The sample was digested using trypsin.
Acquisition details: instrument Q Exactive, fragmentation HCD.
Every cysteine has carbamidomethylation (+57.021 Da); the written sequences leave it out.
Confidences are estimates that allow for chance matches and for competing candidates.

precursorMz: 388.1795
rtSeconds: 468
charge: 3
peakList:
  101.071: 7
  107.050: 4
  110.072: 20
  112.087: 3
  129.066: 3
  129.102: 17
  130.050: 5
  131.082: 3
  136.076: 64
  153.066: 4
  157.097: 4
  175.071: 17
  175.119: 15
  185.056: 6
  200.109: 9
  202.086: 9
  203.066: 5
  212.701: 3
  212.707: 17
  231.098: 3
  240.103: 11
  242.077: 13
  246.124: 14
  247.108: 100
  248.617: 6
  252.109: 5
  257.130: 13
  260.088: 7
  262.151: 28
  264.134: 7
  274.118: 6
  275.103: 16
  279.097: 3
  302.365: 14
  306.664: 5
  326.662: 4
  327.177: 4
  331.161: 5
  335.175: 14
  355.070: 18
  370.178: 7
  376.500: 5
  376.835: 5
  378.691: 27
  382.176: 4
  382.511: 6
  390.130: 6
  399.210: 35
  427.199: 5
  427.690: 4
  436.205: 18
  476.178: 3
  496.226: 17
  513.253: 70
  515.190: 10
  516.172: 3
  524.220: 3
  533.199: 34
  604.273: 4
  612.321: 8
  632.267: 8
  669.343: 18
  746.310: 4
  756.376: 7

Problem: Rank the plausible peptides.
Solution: QYDSGVNHSR (near certain, 99%)

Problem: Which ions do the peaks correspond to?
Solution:
* 175.119 = y1
* 262.151 = y2
* 399.210 = y3
* 200.109 = y3²⁺
* 513.253 = y4
* 257.130 = y4²⁺
* 612.321 = y5
* 306.664 = y5²⁺
* 669.343 = y6
* 335.175 = y6²⁺
* 756.376 = y7
* 378.691 = y7²⁺
* 436.205 = y8²⁺
* 496.226 = y4-NH3
* 248.617 = y4-NH3²⁺
* 326.662 = y6-NH3²⁺
* 370.178 = y7-NH3²⁺
* 427.199 = y8-H2O²⁺
* 427.690 = y8-NH3²⁺
* 274.118 = b2-H2O
* 275.103 = b2-NH3
* 390.130 = b3-NH3
* 476.178 = b4-H2O
* 533.199 = b5-H2O
* 632.267 = b6-H2O
* 746.310 = b7-H2O
* 101.071 = a1
* 264.134 = a2
* 382.176 = prec-H2O³⁺
* 129.102 = int GV-CO
* 157.097 = int GV
* 175.071 = int DS-CO
* 185.056 = int DS-H2O
* 203.066 = int DS
* 242.077 = int DSG-H2O
* 252.109 = int NH
* 260.088 = int DSG
* 279.097 = int YD
* 110.072 = Imm-H
* 112.087 = Imm-R-NH3
* 136.076 = Imm-Y